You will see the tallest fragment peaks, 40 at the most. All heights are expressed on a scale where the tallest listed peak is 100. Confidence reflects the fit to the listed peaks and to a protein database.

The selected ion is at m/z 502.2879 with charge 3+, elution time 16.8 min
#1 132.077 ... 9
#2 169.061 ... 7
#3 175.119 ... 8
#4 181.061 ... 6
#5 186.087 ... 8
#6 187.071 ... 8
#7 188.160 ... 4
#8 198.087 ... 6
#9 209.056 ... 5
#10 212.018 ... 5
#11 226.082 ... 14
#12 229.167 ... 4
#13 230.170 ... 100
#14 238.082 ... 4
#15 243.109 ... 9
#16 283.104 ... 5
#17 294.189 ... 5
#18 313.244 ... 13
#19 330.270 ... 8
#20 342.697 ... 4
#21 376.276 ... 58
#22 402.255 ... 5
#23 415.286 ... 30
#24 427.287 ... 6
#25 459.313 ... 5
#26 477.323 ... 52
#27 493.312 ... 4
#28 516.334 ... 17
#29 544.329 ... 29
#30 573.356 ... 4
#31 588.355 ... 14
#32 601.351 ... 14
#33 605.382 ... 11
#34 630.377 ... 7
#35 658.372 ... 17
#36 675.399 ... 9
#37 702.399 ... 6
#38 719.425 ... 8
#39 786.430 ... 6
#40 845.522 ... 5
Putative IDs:
* K(+229.16)GEGGQNQTK(+229.16) - 0.95
Mods: a TMT 6/10/11-plex tag on K1 and a TMT 6/10/11-plex tag on K10
Molecular formula: C57[13C]8H111N17[15N]2O21
Calculated monoisotopic mass: 1503.8411 Da
Precursor error: +0.5 ppm
Backbone bonds with an ion: 8 of 9
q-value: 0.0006
Organism: Mus musculus
Order not fixed by the main ion series: K1-G2
Labelled peaks: 169.061 is internal GE-H2O | 186.087 is internal GQ | 187.071 is internal GE | 230.170 is intact tag | 243.109 is internal QN | 294.189 is y(3)-H2O(2+) | 330.270 is a(1) | 376.276 is y(1) | 415.286 is b(2) | 459.313 is y(2)-H2O | 477.323 is y(2) | 516.334 is a(3) | 544.329 is b(3) | 573.356 is a(4) | 588.355 is y(3)-NH3 | 601.351 is b(4) | 605.382 is y(3) | 630.377 is a(5) | 658.372 is b(5) | 702.399 is y(4)-NH3 | 719.425 is y(4) | 786.430 is b(6)

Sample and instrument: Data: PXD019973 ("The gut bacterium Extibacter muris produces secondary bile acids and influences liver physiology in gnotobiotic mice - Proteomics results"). Species: Mus musculus. Conditions of this sample: material: liver. Proteolytic enzyme: trypsin. Acquisition instrument: Q Exactive HF.